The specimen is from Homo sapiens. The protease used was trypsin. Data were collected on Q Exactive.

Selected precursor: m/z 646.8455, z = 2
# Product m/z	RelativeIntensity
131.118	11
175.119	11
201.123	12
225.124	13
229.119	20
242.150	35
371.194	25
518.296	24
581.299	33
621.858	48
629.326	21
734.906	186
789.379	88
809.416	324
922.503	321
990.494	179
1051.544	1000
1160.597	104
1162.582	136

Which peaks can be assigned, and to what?
y1 +R = 175.119 | y4 +ELT = 518.296 | y6 +YQ = 809.416 | y7 +I = 922.503 | y8 +E = 1051.544 | b2 +LQ = 242.150 | b3 +E = 371.194 | y9-NH3 = 1162.582 | y9-H2O(2+) = 581.299 | b2-NH3 = 225.124 | b5-H2O = 629.326

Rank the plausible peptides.
LQEIYQELTR
Estimated probability: 99%

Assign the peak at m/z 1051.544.
m/z 1051.544 represents y8, namely the last 8 residues (EIYQELTR), charge 1+.

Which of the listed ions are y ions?
y1, y4, y6, y7 and y8.

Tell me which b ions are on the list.
b2 and b3.

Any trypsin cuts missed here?
Missed cleavages: none.